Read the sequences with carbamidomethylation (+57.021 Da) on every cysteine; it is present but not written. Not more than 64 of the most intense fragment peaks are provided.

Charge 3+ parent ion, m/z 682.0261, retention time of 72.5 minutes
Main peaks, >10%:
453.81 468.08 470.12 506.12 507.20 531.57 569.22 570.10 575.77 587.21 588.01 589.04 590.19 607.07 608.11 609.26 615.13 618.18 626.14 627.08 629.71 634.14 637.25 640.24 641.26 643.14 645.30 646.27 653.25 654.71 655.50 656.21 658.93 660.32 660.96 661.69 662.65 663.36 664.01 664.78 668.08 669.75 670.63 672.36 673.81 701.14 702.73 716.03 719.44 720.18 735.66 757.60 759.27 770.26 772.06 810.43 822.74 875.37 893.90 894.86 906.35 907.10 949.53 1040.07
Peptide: AGEPITADDLGVGGALTVLM(ox)K - 0.99
Modified residues: oxidation on M20 | Molecular formula: C88H150N22O31S | Calculated monoisotopic mass: 2043.0558 Da | Precursor error: +0.3 ppm | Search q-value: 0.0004 | Residues whose order the peaks leave open: A1-E3, P4-I5, D9-V12, G13-A15, V18-M20
Interpreted peaks: 506.12 (y4), 607.07 (y5), 720.18 (y6), 645.30 (y13^2+), 702.73 (y14^2+), 893.90 (y18^2+), 468.08 (b5), 569.22 (b6), 640.24 (b7), 570.10 (b12^2+), 662.65 (b15^2+), 719.44 (b16^2+), 770.26 (b17^2+), 949.53 (b20^2+), 810.43 (b18-18^2+), 507.20 (y4 M+1), 608.11 (y5 M+1)

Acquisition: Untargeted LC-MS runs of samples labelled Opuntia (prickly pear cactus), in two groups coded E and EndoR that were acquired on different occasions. The peptides come from proteins digested with trypsin. How were the ions fragmented? By CID. Fragment m/z values are accurate only to about 0.5.